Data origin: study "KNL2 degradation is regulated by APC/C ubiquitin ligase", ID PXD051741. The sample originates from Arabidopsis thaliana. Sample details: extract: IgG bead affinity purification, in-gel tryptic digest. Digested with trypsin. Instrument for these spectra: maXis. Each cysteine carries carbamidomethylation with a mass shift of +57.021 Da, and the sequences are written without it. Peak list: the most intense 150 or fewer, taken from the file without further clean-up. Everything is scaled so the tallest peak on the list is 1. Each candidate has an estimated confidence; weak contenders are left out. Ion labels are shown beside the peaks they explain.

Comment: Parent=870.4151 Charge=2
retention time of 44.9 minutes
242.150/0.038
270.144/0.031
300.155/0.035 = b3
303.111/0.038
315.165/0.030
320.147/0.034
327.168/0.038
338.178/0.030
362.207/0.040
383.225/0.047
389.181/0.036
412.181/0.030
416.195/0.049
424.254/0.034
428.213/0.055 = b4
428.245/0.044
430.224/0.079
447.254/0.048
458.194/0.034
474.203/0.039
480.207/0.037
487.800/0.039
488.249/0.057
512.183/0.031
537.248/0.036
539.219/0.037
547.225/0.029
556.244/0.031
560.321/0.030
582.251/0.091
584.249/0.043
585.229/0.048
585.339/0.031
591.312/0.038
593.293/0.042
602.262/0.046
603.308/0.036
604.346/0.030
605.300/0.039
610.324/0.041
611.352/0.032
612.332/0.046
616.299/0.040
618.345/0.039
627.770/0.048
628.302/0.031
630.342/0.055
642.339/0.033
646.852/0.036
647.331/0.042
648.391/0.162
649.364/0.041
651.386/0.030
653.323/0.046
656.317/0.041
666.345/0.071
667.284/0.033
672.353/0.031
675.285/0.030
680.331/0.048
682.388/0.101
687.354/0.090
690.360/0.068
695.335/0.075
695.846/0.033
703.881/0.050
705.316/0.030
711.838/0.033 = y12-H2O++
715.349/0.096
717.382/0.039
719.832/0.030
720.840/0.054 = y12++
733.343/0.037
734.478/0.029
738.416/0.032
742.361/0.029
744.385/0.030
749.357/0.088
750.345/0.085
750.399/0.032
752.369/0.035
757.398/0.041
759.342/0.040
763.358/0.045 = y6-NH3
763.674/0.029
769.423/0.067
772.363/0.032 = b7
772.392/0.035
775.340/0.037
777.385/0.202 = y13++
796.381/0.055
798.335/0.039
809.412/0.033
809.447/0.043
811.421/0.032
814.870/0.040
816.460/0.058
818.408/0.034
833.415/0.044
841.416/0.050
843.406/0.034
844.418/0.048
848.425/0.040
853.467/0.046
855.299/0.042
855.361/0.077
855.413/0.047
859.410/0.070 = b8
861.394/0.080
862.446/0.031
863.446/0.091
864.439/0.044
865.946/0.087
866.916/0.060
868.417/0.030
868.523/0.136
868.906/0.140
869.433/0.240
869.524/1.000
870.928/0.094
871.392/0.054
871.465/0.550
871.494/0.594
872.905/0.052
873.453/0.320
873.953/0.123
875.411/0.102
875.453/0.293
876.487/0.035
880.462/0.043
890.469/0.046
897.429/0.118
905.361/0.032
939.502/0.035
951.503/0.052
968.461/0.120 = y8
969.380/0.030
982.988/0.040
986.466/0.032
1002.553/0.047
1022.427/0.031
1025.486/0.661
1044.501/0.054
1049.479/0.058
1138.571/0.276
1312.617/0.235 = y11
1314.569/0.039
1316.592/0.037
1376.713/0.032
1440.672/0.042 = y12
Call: GELQCIASTTLDEFR, 90%
Elemental formula: C73H118N20O27S
Theoretical neutral mass: 1738.8196 Da
Error: -2.3 ppm
Bond coverage: 5 of 14
Measured neutral mass: 1738.816 Da
Order not shown by the fragments: G1-E2, C5-A7, T9-R15